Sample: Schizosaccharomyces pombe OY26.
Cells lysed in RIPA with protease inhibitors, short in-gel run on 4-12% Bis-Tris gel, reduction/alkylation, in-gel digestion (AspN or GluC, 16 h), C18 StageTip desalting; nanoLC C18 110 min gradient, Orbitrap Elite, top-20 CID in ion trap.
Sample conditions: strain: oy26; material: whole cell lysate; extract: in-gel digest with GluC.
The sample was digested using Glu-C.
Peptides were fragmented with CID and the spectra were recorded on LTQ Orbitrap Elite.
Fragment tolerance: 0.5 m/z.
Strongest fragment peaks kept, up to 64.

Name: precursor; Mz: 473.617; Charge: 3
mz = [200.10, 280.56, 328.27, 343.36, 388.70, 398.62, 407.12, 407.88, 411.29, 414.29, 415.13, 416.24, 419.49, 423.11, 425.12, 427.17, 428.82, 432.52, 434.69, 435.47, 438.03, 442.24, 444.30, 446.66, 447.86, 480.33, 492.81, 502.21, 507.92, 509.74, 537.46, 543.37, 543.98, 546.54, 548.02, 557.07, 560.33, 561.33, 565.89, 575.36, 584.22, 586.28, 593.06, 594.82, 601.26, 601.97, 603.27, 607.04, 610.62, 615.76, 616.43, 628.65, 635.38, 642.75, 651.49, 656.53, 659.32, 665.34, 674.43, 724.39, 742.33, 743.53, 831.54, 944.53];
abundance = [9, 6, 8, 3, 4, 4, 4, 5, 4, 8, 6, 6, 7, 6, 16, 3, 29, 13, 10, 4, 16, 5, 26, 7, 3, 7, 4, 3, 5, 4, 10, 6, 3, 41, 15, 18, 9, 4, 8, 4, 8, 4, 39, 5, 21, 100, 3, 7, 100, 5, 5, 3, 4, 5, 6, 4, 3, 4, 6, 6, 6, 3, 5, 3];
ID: AKQFLGTLKKDVA (99%)
Molecular formula: C65H111N17O18 | Theoretical neutral mass: 1417.8293 Da | Share of listed intensity explained: 35% | Backbone bonds with an ion: 7 of 12
Identified fragments: 432.52 -> y4, 560.33 -> y5, 831.54 -> y8, 416.24 -> y8++, 944.53 -> y9, 546.54 -> y10++, 610.62 -> y11++, 674.43 -> y12++, 200.10 -> b2, 328.27 -> b3, 414.29 -> y4-H2O, 537.46 -> y10-H2O++, 444.30 -> b12+++ or y12-H2O+++, 561.33 -> y5 13C